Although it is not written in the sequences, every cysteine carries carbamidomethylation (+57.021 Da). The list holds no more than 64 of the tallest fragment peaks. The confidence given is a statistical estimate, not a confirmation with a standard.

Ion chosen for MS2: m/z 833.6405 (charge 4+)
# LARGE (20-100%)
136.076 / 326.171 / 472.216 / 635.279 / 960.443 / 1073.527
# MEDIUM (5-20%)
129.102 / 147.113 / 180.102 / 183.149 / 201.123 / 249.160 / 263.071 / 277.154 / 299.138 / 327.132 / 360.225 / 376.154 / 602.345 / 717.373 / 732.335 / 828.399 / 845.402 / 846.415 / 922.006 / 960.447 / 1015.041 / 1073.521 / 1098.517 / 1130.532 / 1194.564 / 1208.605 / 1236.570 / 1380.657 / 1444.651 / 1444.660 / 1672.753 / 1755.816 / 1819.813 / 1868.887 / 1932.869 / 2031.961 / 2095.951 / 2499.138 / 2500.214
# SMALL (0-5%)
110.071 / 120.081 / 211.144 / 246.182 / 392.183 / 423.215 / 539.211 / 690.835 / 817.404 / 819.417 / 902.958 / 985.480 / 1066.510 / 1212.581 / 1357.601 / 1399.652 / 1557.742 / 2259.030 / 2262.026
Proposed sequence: RAEDYPIDLYYLM(+15.99)DLSYSM(+15.99)KDDLENVK
ID confidence: 99%
Precursor error: +0.5 ppm
Backbone bonds with an ion: 18 of 26
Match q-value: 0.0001
Protein match: Integrin beta-1 (ITGB1, P05556)
Residues: 137-163
Species: Homo sapiens
Stretches of unproven order: R1-D4, S16-Y17, S18-D21, L23-E24
Fragment ions:
  147.113 y1+ +K
  246.182 y2+ +V
  360.225 y3+ +N
  602.345 y5+ +LE
  717.373 y6+ +D
  1194.564 y10+
  1444.660 y12+ +SY
  1557.742 y13+ +L
  1672.753 y14+ +D
  1819.813 y15+ +M(+15.99)
  1932.869 y16+ +L
  2095.951 y17+ +Y
  2259.030 y18+ +Y
  472.216 b4+
  635.279 b5+ +Y
  732.335 b6+ +P
  845.402 b7+ +I
  423.215 b7++
  960.443 b8+ +D
  1073.527 b9+ +L
  1236.570 b10+ +Y
  1399.652 b11+ +Y
  129.102 y1-H2O+
  1380.657 y12-CH4SO+
  1755.816 y15-CH4SO+
  1868.887 y16-CH4SO+
  2031.961 y17-CH4SO+
  828.399 b7-NH3+
  183.149 int PI-CO
  201.123 int LS
  211.144 int PI
  249.160 int LY-CO
  263.071 int M(+15.99)D
  277.154 int LY
  299.138 int YY-CO
  326.171 int PID
  327.132 int YY
  376.154 int LM(+15.99)D
  392.183 int DLY
  136.076 Imm-Y

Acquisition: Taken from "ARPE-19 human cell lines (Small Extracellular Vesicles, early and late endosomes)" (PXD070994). The sample was prepared from Homo sapiens. The study asks how LAMP2A, whose levels decline with aging, affects endosomal maturation, the protein content of endosomes and the exosome pathway in retinal pigment epithelial cells. Wild-type and knockout ARPE-19 cells were compared by label-free proteomics of small extracellular vesicles, early endosomes and late endosomes. Experimental condition: strain: ARPE-19; material: small extracellular vesicles. Enzyme used for proteolysis: trypsin. These spectra were measured on Q Exactive HF.